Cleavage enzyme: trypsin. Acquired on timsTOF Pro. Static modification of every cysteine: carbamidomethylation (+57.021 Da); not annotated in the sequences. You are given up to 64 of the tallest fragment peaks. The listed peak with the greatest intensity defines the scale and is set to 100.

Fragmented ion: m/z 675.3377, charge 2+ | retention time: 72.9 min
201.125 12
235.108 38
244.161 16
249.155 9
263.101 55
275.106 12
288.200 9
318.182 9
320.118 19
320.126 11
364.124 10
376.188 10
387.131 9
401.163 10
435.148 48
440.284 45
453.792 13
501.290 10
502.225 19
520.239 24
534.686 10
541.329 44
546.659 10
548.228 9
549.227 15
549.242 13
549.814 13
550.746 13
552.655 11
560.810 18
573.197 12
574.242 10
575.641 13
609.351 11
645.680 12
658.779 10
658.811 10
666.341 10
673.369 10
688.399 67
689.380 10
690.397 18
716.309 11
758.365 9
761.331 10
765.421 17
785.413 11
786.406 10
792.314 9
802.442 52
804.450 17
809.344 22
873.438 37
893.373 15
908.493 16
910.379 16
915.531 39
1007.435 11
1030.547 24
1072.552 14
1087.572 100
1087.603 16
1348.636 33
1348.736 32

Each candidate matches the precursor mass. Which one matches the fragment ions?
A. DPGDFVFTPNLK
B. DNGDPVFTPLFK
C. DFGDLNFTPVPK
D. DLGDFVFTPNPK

It is C, DFGDLNFTPVPK. The b and y ion matches total 0 for A, 1 for B, 15 for C and 4 for D.

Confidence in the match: 99%
Fragment annotation: y2 = 244.161, y4 = 440.284, y5 = 541.329, y6 = 688.399, y7 = 802.442, y8 = 915.531, y9 = 1030.547, y10 = 1087.572, b2 = 263.101, b3 = 320.126, b4 = 435.148, b5 = 548.228, b7 = 809.344, b8 = 910.379, b9 = 1007.435, y7-NH3 = 785.413, b7-NH3 = 792.314, b8-NH3 = 893.373, a2 = 235.108, a5 = 520.239